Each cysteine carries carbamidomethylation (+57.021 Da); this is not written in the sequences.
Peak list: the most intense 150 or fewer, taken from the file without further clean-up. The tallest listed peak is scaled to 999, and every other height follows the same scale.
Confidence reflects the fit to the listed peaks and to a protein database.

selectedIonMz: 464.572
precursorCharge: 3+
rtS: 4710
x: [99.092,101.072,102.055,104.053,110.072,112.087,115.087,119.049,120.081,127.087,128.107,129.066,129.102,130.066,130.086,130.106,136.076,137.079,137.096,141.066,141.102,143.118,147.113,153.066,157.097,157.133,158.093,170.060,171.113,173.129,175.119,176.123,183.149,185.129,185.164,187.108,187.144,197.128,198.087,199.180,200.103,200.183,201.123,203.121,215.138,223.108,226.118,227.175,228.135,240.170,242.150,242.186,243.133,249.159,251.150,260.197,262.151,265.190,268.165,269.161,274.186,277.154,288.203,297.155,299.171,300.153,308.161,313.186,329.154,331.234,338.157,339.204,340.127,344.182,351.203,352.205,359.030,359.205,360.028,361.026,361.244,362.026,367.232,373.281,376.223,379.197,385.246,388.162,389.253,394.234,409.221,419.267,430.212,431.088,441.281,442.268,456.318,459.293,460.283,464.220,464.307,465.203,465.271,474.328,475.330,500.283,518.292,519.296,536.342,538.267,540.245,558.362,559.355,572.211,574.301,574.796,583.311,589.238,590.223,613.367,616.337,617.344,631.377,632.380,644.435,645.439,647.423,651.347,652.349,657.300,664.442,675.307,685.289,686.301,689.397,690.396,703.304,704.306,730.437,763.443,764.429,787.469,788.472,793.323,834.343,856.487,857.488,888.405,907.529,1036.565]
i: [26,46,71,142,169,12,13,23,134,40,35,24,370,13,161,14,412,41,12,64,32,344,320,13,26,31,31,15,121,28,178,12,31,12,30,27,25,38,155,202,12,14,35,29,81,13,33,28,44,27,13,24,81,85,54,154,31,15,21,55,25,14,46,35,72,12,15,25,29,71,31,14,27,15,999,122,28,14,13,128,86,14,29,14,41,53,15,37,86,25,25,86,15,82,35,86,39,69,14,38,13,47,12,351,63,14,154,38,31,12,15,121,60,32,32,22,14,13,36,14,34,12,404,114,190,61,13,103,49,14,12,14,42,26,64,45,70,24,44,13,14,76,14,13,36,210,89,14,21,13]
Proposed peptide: YSHN[Deamidated]SLMVQAIK
Match probability: 98%
Other contenders: none close
Calculated monoisotopic mass: 1390.6915 Da; Matched intensity: 28%; Cleavages seen: 8 of 11; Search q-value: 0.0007; Source protein: WD repeat-containing protein 7 (Wdr7, Q920I9); Protein positions: 669-680
Ions assigned: Q immonium (101.072), M immonium (104.053), H immonium (110.072), y1-H2O (129.102), y1-NH3 (130.086), y1-H2O iso1 (130.106), Y immonium (136.076), Y immonium iso1 (137.079), y1 (147.113), a2 (223.108), y2-H2O (242.186), y2 (260.197), internal-VQA (299.171), internal-QAI (313.186), y3 (331.234), internal-SHN[Deamidated] (340.127), b3 (388.162), internal-MVQA (430.212), y4-H2O (441.281), y4-NH3 (442.268), y4 (459.293), y5 (558.362), b5-H2O (572.211), b5 (590.223), a6 (675.307), b6-H2O (685.289), y6 (689.397), y6 iso1 (690.396), b6 (703.304), b6 iso1 (704.306), b7 (834.343)

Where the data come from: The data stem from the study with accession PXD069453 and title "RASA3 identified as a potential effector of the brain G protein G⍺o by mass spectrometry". Sample: Mus musculus. Sample details: material: whole brain lysate immunoprecipitate; treatment: anti-Gαo IP, GDP; dose: 100 µM nucleotide; extract: gel plug in-gel tryptic digest. The sample was digested using trypsin. What were the spectra measured on? Q Exactive Plus.